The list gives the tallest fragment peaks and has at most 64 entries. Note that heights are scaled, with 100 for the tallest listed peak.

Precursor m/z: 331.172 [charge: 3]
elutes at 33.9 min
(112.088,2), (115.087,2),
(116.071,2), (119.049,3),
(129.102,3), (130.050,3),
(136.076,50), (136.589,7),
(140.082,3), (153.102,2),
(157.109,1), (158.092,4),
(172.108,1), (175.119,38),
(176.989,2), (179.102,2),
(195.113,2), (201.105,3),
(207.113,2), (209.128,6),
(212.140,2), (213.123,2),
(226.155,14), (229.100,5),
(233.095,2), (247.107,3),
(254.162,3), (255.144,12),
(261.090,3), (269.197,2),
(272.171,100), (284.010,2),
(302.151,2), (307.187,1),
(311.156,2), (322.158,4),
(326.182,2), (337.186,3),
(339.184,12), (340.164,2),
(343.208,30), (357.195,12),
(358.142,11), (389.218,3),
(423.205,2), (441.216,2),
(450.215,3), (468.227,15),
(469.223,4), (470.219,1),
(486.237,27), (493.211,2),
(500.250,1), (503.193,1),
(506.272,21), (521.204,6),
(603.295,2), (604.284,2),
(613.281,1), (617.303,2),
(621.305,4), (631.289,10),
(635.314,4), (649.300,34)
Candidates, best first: {"KPMEYAPR": 0.99}
Calculated monoisotopic mass: 990.4957 Da | Protein's organism: Homo sapiens | Measured neutral mass: 990.494 Da
Labelled peaks: 175.119 = y(1), 272.171 = y(2), 136.589 = y(2)²⁺, 343.208 = y(3), 172.108 = y(3)²⁺, 506.272 = y(4), 635.314 = y(5), 226.155 = b(2), 357.195 = b(3), 179.102 = b(3)²⁺, 486.237 = b(4), 649.300 = b(5), 157.109 = y(1)-H2O, 158.092 = y(1)-NH3, 254.162 = y(2)-H2O, 255.144 = y(2)-NH3, 326.182 = y(3)-NH3, 617.303 = y(5)-H2O, 423.205 = y(7)-H2O²⁺, 209.128 = b(2)-NH3, 339.184 = b(3)-H2O, 468.227 = b(4)-H2O, 631.289 = b(5)-H2O, 621.305 = a(5), 201.105 = int(PM-CO), 229.100 = int(PM), 233.095 = int(ME-CO), 261.090 = int(ME), 358.142 = int(PME), 521.204 = int(PMEY), 112.088 = imm(R-NH3), 136.076 = imm(Y)

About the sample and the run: Biological source: Homo sapiens. Digested with trypsin. Peptides were fragmented with HCD.